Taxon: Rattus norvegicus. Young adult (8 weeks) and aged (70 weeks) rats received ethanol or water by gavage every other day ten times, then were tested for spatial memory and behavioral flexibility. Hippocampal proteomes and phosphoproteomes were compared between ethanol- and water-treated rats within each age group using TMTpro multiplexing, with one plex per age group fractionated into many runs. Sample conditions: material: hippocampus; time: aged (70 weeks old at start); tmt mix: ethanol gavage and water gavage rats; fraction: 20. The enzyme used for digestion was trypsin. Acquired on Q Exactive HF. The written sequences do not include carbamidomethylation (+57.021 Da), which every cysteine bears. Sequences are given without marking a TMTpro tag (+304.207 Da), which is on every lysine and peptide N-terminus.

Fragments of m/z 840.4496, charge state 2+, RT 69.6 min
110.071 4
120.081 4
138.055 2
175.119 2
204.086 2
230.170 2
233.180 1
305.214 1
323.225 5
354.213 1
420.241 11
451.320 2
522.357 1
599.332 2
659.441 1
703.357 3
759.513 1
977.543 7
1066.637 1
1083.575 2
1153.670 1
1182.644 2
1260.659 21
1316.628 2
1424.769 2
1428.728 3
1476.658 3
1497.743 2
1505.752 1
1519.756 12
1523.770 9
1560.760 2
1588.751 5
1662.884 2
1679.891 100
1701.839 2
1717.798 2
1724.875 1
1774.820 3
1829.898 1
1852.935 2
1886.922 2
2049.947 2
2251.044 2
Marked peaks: y1 (175.119); y9 (977.543); y12 (1260.659); b1 (420.241); b4 (703.357); y3-NH3 (354.213); precursor (1679.891); immonium F (120.081); cleaved tag (305.214)
What it could be:
1. DPADSAFTSLPVR	55%